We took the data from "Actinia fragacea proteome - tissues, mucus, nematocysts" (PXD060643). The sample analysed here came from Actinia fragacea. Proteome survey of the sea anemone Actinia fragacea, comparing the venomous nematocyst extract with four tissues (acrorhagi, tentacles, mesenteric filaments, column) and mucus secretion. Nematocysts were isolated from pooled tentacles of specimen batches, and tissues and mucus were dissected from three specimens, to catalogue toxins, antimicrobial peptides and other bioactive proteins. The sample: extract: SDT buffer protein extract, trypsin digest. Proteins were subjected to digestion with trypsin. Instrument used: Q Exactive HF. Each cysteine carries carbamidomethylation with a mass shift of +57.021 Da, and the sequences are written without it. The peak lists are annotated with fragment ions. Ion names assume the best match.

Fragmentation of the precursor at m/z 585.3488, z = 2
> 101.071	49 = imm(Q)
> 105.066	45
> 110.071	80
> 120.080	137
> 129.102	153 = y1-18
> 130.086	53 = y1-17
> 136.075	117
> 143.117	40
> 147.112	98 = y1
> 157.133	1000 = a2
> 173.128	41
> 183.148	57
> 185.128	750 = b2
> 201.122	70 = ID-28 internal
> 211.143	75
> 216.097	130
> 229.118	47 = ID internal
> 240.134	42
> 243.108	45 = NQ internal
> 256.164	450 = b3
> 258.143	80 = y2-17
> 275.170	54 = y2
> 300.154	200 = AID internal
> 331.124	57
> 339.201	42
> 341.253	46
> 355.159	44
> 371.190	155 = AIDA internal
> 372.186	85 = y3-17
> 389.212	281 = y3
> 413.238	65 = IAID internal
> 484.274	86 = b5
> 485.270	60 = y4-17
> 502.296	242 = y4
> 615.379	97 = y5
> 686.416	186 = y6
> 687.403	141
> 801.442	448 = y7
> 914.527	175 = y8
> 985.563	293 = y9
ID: AIAIDAIINQK
Posterior probability: 99%
Monoisotopic mass: 1168.6816 Da | Precursor error: +1.3 ppm | Explained intensity: 83% | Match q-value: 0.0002 | Protein: ATP synthase subunit alpha (LOC116299282, A0A6P8ICY6) | Termini: one end was not made by the enzyme | Residues whose order the peaks leave open: A1-I2